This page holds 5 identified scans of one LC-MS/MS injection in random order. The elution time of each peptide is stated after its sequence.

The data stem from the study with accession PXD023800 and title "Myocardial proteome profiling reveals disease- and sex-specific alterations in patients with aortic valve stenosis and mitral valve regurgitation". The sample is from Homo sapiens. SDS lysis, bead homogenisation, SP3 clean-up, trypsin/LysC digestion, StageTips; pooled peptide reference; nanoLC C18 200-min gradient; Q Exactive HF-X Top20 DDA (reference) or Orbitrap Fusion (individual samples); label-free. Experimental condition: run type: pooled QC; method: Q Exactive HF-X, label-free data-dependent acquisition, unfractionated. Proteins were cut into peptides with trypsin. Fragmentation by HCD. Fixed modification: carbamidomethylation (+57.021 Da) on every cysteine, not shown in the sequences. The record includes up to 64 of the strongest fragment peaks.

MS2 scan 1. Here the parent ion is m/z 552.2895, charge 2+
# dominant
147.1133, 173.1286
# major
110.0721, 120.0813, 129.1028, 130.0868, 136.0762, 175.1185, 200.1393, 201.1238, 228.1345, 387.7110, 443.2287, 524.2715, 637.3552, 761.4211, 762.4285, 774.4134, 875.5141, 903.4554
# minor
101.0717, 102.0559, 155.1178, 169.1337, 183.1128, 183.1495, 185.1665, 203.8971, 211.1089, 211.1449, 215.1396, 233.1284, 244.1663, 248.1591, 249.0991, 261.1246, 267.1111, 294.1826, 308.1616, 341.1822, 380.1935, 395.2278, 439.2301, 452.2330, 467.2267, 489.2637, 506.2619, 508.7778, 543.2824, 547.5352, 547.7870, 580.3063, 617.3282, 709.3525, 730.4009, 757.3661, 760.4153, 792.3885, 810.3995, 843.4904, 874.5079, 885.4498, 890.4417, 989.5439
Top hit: SLEHLETFK (99%)
Marked peaks: {"imm E": 102.06, "imm H": 110.07, "imm F": 120.08, "y1-H2O": 129.10, "y1-NH3": 130.09, "y1": 147.11, "a2": 173.13, "b2-H2O": 183.11, "b2": 201.12, "int(EH-H2O)": 249.10, "int(EH)": 267.11, "y2": 294.18, "int(LEH)": 380.19, "y6++": 387.71, "y3": 395.23, "a4": 439.23, "y7-H2O++": 443.23, "y7++": 452.23, "b4": 467.23, "y4-H2O": 506.26, "y8++": 508.78, "y4": 524.27, "p-H2O++": 543.28, "b5": 580.31, "y5": 637.36, "b6": 709.35, "y6": 774.41, "b7-H2O": 792.39, "b7": 810.40, "y7-H2O": 885.45, "y7": 903.46}
tR = 129.1 min

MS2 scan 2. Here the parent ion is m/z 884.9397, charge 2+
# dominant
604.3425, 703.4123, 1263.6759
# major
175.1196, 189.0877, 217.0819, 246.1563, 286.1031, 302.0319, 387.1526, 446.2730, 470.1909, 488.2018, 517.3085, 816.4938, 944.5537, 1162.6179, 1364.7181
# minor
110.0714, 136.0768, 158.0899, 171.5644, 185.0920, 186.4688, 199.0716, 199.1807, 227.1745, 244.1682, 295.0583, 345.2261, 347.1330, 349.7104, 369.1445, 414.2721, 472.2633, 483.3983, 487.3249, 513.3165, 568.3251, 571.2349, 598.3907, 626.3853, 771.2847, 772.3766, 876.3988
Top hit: DTSTTTW[Dioxidation]QIVSATVAR (90%)
Marked peaks: {"y1-NH3": 158.09, "y1": 175.12, "a2": 189.09, "b2-H2O": 199.07, "b2": 217.08, "y2": 246.16, "b3-H2O": 286.10, "y3": 345.23, "int(W[Dioxidation]Q)": 347.13, "b4-H2O": 387.15, "y4": 446.27, "b5-H2O": 488.20, "y5": 517.31, "y6": 604.34, "y7": 703.41, "y8": 816.49, "y9": 944.55, "y10": 1162.62, "y11": 1263.68, "y12": 1364.72}
tR = 158.5 min

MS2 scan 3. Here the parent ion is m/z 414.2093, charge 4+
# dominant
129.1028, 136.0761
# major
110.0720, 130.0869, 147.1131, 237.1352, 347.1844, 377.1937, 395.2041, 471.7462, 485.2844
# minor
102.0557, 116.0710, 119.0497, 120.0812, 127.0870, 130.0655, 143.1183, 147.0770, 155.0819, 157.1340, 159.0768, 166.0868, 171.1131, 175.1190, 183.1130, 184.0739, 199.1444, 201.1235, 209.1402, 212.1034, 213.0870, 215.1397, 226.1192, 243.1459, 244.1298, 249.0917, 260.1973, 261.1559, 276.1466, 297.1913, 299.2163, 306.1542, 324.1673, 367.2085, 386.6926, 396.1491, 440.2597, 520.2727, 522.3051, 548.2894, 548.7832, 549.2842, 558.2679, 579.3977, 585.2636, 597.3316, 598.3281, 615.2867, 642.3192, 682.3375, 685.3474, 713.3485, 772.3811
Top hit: HVSAYGPGLSHGMVNK (99%)
Marked peaks: {"imm H": 110.07, "int(GP-CO)": 127.09, "y1-H2O": 129.10, "y1-NH3": 130.09, "imm Y": 136.08, "int(GL-CO)": 143.12, "y1": 147.11, "int(GP)": 155.08, "int(SA)": 159.08, "int(GL)": 171.11, "int(LS-H2O)": 183.11, "int(LS)": 201.12, "a2": 209.14, "int(GPG)": 212.10, "b2": 237.14, "y2-H2O": 243.15, "y2-NH3": 244.13, "y2": 261.16, "b3-H2O": 306.15, "b3": 324.17, "y10+++": 347.18, "a4": 367.21, "b4-H2O": 377.19, "y7++": 386.69, "b4": 395.20, "y9++": 471.75, "y10++": 520.27, "y5": 548.29, "y11++": 548.78, "b5": 558.27, "b6": 615.29, "y6": 685.35, "y7": 772.38}
tR = 45.5 min

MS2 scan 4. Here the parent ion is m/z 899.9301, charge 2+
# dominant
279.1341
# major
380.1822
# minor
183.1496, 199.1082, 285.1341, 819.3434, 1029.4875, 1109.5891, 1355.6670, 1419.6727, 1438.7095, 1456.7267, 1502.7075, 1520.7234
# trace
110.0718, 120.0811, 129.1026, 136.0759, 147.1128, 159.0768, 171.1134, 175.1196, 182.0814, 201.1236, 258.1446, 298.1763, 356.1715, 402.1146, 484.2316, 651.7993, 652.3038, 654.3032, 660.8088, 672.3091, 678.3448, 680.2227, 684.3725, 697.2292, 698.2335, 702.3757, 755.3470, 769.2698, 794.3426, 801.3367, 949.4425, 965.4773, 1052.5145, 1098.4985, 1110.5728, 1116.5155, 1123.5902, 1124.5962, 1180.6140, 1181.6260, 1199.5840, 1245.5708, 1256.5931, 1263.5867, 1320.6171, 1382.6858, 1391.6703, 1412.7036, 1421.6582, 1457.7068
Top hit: FHAGASTM[Oxidation]PLSFGVTPY (99%)
Marked peaks: {"imm H": 110.07, "imm F": 120.08, "imm Y": 136.08, "int(AS)": 159.08, "int(TP-CO)": 171.11, "y1": 182.08, "int(TP)": 199.11, "int(LS)": 201.12, "int(GVT)": 258.14, "y2": 279.13, "b2": 285.13, "int(PLS)": 298.18, "b3": 356.17, "y3": 380.18, "b5": 484.23, "b13-H2O++": 651.80, "b13-H2O++ M+1": 652.30, "b7-H2O": 654.30, "b13++": 660.81, "b7": 672.31, "b8-CH4SO": 755.35, "b8-H2O": 801.34, "b8": 819.34, "b10": 1029.49, "b11-CH4SO": 1052.51, "b11-H2O": 1098.50, "b11": 1116.52, "b12-CH4SO": 1199.58, "b12-H2O": 1245.57, "b12": 1263.59, "b13": 1320.62, "a14": 1391.67, "b14": 1419.67, "b15-CH4SO": 1456.73, "b15-H2O": 1502.71, "b15": 1520.72}
tR = 159.2 min

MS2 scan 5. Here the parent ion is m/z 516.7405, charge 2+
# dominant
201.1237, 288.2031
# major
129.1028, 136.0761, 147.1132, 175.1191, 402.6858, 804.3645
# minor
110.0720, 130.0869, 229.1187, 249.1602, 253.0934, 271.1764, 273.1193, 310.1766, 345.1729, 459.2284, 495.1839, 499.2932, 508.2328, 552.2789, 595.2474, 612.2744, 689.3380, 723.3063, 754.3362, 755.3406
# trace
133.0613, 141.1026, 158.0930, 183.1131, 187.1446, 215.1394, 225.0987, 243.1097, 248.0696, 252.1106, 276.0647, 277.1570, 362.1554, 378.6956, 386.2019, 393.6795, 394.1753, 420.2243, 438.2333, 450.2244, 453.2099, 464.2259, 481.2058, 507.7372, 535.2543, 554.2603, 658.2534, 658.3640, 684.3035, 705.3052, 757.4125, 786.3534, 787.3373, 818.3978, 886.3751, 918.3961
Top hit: DIDHNQYK (99%)
Marked peaks: {"imm H": 110.07, "y1-H2O": 129.10, "y1-NH3": 130.09, "imm Y": 136.08, "y1": 147.11, "a2": 201.12, "int(DH-CO)": 225.10, "b2": 229.12, "int(NQ)": 243.11, "int(HN)": 252.11, "int(DH)": 253.09, "y2": 310.18, "y5++": 345.17, "b6++": 362.16, "y6-H2O++": 393.68, "y6-NH3++": 394.18, "y6++": 402.69, "y3-H2O": 420.22, "y3": 438.23, "y7-H2O++": 450.22, "a4": 453.21, "y7++": 459.23, "b4": 481.21, "p-H2O++": 507.74, "p-NH3++": 508.23, "y4-NH3": 535.25, "y4": 552.28, "b5": 595.25, "y5": 689.34, "b6": 723.31, "y6-H2O": 786.35, "y6-NH3": 787.34, "y6": 804.36, "b7": 886.38}
tR = 46.2 min